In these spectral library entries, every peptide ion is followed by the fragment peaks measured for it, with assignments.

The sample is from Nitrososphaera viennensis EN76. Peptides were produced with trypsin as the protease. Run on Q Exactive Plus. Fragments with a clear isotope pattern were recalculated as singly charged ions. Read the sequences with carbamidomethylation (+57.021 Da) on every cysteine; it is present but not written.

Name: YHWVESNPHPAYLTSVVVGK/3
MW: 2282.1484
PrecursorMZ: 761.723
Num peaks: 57
159.092 2 imm. W
166.061 13
169.097 3 int(PA)
186.124 6 y2-H2O
187.108 2 y2-NH3
204.134 25 y2
207.124 7 int(PH-CO)
228.113 5
235.119 8 int(PH)
258.160 4 int(WV-CO)
273.135 17 a2
284.103 26
286.153 1 int(WV)
301.129 100 b2
303.203 19 y3
324.146 3 int(HW)
332.160 3 int(PAY)
402.270 7 y4
487.209 26 b3
553.248 2
567.334 1 y11++
586.277 2 b4
689.416 4 y7
707.702 1
714.378 3
715.323 4 b5
753.323 1
802.499 3 y8
822.392 1
831.460 1
849.443 3 y16++
849.951 4 y16++ isotope
850.389 4
859.447 1
891.919 1 b15++
898.379 2 b7-H2O
909.944 1
916.393 9 b7
930.529 1
965.570 3 y9
991.497 1
1036.609 1 y10
1122.510 5 a9
1133.659 34 y11
1150.505 3 b9
1150.514 2
1270.734 1 y12
1367.751 3 y13
1368.766 3 y13 isotope
1395.677 3
1464.688 1
1680.855 4 y16-NH3
1764.814 5 b15-H2O
1796.962 11 y17
1864.886 3 b16-NH3
1966.000 2 y18-NH3
1983.029 25 y18
Probability correct: 99%

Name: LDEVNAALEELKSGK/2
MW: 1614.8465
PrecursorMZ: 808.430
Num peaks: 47
118.271 3
129.103 61 y1-H2O
130.086 6 y1-NH3
136.076 14
147.113 9 y1
157.133 9 int(AL-CO)
175.118 6
183.113 4
185.129 41 int(AL)
186.087 20 int(NA)
201.124 20 a2
222.981 3
228.133 3
229.118 83 b2
245.077 18 int(DE)
291.166 30 y3
339.166 3
344.146 8 int(DEV)
358.160 86 b3
409.255 9
419.261 23 y4
427.267 20
429.237 5 a4
457.228 8 b4
467.229 3
532.347 15 y5
554.243 5 b5-NH3
571.276 4 b5
661.392 5 y6
742.446 4
752.401 4
776.469 3
790.432 28 y7
791.423 4
903.514 42 y8
974.544 46 y9
998.541 4
1045.584 25 y10
1070.524 4
1159.631 100 y11
1203.697 5
1258.687 13 y12
1310.603 4
1487.427 3
1487.808 4
1603.106 4
1614.898 46
Probability correct: 99%

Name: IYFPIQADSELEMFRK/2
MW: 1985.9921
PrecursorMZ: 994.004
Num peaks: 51
183.149 16 int(PI-CO)
211.144 7 int(PI)
217.134 3 int(FP-CO)
228.170 1
242.150 1 int(IQ)
245.128 5 int(FP)
246.127 5
249.160 27 a2
260.088 4
277.155 43 b2
283.143 2 int(YF-CO)
284.171 2
303.213 2 y2
311.139 1 int(YF)
315.131 1 int(QAD)
331.125 1
339.202 13 int(PIQ)
358.212 3 int(FPI)
379.202 2
410.241 3 int(PIQA)
424.222 3 b3
436.188 2
450.282 2 y3
486.273 4 int(FPIQ)
494.308 4
516.176 2
521.275 2 b4
525.267 5 int(PIQAD)
581.325 6 y4
710.363 5 y5
741.343 1
823.452 5 y6
847.427 1
952.494 2 y7
1039.524 15 y8
1097.506 2
1154.553 14 y9
1208.559 2 y10-NH3
1225.586 27 y10
1227.577 2
1335.630 12 y11-H2O
1353.647 31 y11
1355.663 2
1417.676 1
1435.691 3
1466.737 7 y12
1545.771 2 y13-H2O
1546.762 4 y13-NH3
1563.783 100 y13
1710.854 35 y14
1986.999 5 p
Probability correct: 99%

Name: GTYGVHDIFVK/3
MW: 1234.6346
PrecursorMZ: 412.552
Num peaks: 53
86.061 42
86.097 19 imm. L/I
89.303 2
96.045 14
110.072 31 imm. H
113.071 49
114.588 2
119.049 3
120.081 22 imm. F
129.102 65 y1-H2O
130.086 49 y1-NH3
131.082 69 a2
136.076 100 imm. Y
141.066 9 b2-H2O
147.113 68 y1
159.076 37 b2
163.250 2
193.097 3 int(YG-CO)
196.137 2
221.092 12 int(YG)
228.171 2 y2-H2O
237.122 15
246.181 19 y2
253.093 11 int(HD)
267.790 2
276.145 2
352.160 3 int(VHD)
356.658 5 b7-H2O++
366.176 3 int(HDI)
376.186 3 int(DIF)
393.250 7 y3
409.183 5 int(GVHD)
429.247 2 y7++
432.225 3
447.013 2
457.757 18 y8++
458.266 2
497.152 2
500.260 2
506.333 5 y4
513.245 3 int(HDIF)
572.244 11
612.312 8
621.359 17 y5
657.334 2
669.332 4
685.330 11
758.419 53 y6
804.398 2
832.395 14
946.691 2
1077.572 17 y9
1146.959 2
Probability correct: 99%

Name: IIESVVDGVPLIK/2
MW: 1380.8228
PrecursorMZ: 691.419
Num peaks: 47
102.055 1 imm. E
129.102 6 y1-H2O
130.086 1 y1-NH3
136.076 1
147.113 5 y1
159.112 1 int(SV-CO)
183.149 5 int(PL-CO)
187.108 3 int(SV)
199.072 4 int(ES-H2O)
199.180 100 a2
211.144 15 int(PL)
215.139 6 int(IE-CO)
217.081 2 int(ES)
223.448 1
227.175 50 b2
243.134 7 int(IE)
252.134 1
260.197 10 y2
272.124 2 int(VDG)
280.128 1
298.141 10 int(ESV-H2O)
312.155 5 int(IES-H2O)
316.149 5 int(ESV)
324.229 10 int(PLI)
330.165 2 int(IES)
356.219 9 b3
369.214 1
371.193 3 int(VVDG)
395.264 1
411.224 6
415.217 2 int(ESVV)
425.240 10 b4-H2O
429.232 3 int(IESV)
440.213 2
443.250 5 b4
470.333 90 y4
524.305 5 b5-H2O
569.255 3
569.401 1 y5
595.341 1
626.423 20 y6
741.450 23 y7
840.517 36 y8
939.580 8 y9
1026.621 21 y10
1137.645 3 y11-H2O
1155.660 25 y11
Probability correct: 99%